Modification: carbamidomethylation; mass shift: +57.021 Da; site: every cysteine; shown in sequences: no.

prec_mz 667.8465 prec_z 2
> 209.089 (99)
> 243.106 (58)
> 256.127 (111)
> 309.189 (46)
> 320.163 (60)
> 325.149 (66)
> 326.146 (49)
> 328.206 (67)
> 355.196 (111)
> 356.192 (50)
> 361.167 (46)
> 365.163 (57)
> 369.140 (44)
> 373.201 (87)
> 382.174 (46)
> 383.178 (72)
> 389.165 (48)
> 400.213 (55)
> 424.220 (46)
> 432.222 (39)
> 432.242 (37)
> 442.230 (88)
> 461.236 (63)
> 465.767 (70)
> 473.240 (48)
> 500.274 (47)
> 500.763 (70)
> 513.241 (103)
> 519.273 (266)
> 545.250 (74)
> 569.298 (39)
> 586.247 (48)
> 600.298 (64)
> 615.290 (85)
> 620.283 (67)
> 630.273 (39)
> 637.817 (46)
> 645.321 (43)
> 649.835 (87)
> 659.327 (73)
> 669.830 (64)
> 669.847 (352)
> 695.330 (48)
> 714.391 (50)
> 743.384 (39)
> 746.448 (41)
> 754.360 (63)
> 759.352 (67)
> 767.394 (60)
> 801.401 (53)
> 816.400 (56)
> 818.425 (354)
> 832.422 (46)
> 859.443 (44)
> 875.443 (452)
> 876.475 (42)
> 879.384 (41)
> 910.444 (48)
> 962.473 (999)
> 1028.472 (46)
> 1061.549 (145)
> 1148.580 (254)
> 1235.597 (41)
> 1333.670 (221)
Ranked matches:
  VSSVSGGEITVN(+0.98)GK	90%
Mods: deamidation on N12; Chemical formula: C55H95N15O23; Mass error: +4.4 ppm; Intensity explained: 51%; Bond coverage: 7 of 13; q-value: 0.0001
Fragment assignments: y5+ 519.273, y8+ 818.425, y9+ 875.443, y10+ 962.473, y11+ 1061.549, y12+ 1148.580, y13+ 1235.597, b4+ 373.201, b9+ 816.400, y4-H2O+ 400.213, y7-H2O+ 743.384, y8-NH3+ 801.401, b3-H2O+ 256.127, b4-H2O+ 355.196, b5-H2O+ 442.230, prec-NH3++ 659.327, int. SSVS 361.167

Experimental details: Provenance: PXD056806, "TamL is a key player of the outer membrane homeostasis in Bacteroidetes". Source organism: Flavobacterium johnsoniae. Protease for the digest: trypsin. Data were collected on timsTOF Pro.